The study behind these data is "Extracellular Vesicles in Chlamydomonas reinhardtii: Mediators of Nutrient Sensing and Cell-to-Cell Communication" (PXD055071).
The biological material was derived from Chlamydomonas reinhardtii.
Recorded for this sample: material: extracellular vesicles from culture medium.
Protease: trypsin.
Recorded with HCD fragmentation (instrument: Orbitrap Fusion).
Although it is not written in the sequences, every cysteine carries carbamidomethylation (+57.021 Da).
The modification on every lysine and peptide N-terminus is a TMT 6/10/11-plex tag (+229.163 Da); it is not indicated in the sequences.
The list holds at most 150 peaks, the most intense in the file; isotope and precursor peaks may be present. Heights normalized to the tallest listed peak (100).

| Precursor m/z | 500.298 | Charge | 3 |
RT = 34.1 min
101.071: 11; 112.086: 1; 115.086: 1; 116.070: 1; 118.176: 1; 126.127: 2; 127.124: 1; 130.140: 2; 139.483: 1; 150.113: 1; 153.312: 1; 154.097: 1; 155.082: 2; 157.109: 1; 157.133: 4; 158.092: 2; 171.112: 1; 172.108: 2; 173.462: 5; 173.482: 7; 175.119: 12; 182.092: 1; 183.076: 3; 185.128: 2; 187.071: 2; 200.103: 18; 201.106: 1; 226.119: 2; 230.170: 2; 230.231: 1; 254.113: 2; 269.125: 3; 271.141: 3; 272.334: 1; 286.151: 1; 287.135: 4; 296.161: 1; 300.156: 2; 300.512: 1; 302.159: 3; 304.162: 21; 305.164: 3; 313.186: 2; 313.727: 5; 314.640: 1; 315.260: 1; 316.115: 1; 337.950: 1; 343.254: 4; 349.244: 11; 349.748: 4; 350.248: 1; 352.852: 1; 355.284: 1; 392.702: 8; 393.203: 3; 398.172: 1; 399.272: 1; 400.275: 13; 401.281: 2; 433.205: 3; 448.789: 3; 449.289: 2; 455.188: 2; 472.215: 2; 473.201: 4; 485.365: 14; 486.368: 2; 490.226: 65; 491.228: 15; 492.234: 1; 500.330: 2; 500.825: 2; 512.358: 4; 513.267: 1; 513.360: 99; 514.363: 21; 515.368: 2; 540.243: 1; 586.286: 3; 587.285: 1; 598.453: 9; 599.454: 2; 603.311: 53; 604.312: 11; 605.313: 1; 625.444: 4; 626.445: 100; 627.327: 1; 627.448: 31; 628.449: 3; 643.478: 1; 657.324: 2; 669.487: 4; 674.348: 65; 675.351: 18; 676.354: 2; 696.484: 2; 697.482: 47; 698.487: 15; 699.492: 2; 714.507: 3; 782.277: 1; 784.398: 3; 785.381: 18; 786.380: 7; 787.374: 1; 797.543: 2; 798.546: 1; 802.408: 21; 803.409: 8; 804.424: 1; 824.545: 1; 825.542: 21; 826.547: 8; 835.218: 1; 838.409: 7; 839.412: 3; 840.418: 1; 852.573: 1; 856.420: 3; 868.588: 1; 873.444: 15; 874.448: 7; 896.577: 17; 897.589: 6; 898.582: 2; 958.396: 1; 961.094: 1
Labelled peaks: y1 (175.119) | y2 (304.162) | y3 (433.205) | y4 (490.226) | y5 (603.311) | y5++ (302.159) | y6 (674.348) | y7 (802.408) | y8 (873.444) | b1 (343.254) | b2 (400.275) | b3 (513.360) | b4 (626.445) | b5 (697.482) | b6 (825.542) | b7 (896.577) | y1-H2O (157.109) | y1-NH3 (158.092) | y2-H2O (286.151) | y2-NH3 (287.135) | y4-H2O (472.215) | y4-NH3 (473.201) | y5-NH3 (586.286) | y6-NH3 (657.324) | y7-H2O (784.398) | y7-NH3 (785.381) | y7-H2O++ (392.702) | y8-NH3 (856.420) | a1 (315.260) | a3 (485.365) | a4 (598.453) | a5 (669.487) | a6 (797.543) | a7 (868.588) | internal IA-CO (157.133) | internal GL (171.112) | internal AQ-CO (172.108) | internal IA (185.128) | internal GE (187.071) | internal AQ (200.103) | internal AQA (271.141) | internal LGE (300.156) | internal IAQ (313.186) | internal GEE (316.115) | imm. Q (101.071) | imm. R-NH3 (112.086) | whole tag (230.170) | tag reporter (126.127) | tag reporter (127.124) | tag reporter (130.140) | internal AQ 13C (201.106) | y2 13C (305.164) | y7-H2O++ 13C (393.203) | b2 13C (401.281) | a3 13C (486.368) | y4 13C (491.228) | y4 13C2 (492.234) | b3 13C (514.363) | b3 13C2 (515.368) | y5-NH3 13C (587.285) | a4 13C (599.454) | y5 13C (604.312) | y5 13C2 (605.313) | b4 13C (627.448) | b4 13C2 (628.449) | y6 13C (675.351) | y6 13C2 (676.354) | b5 13C (698.487) | b5 13C2 (699.492) | y7-NH3 13C (786.380) | a6 13C (798.546) | y7 13C (803.409) | b6 13C (826.547) | y8 13C (874.448)
Possible peptides:
1. LGLIAQALGEER (prob. 0.99)
Mods: only the fixed ones | Calculated monoisotopic mass: 1497.8718 Da | Explained intensity: 88% | Bonds covered: 11 of 11 | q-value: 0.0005 | Species: Chlamydomonas reinhardtii | Precursor neutral mass: 1497.872 Da | Order not fixed by the main ion series: none